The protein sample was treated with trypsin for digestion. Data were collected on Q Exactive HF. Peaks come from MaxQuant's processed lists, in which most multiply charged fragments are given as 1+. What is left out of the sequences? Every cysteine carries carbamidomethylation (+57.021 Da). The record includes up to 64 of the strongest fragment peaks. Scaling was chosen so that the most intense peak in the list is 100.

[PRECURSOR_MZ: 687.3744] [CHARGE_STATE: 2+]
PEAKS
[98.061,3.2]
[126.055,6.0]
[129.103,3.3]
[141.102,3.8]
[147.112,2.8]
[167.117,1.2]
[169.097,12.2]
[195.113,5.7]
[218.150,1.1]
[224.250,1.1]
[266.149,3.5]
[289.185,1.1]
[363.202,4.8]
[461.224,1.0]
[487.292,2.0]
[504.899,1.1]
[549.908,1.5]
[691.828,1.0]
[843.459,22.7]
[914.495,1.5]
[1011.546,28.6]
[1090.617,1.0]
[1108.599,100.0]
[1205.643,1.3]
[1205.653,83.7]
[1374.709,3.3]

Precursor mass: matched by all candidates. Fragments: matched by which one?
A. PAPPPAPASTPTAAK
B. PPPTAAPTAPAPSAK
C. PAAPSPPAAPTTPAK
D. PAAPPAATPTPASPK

PAPPPAPASTPTAAK, option A. Count the b and y ions that match: 12 for A, 3 for B, 4 for C and 3 for D.

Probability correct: 0.99
Fragment assignments: y1-H2O (129.103), a2 (141.102), y1 (147.112), internal PP-CO (167.117), b2 (169.097), internal PP (195.113), y2 (218.150), b3 (266.149), y3 (289.185), b4 (363.202), y5 (487.292), y9 (843.459), y10 (914.495), y11 (1011.546), y12 (1108.599), y13 (1205.653)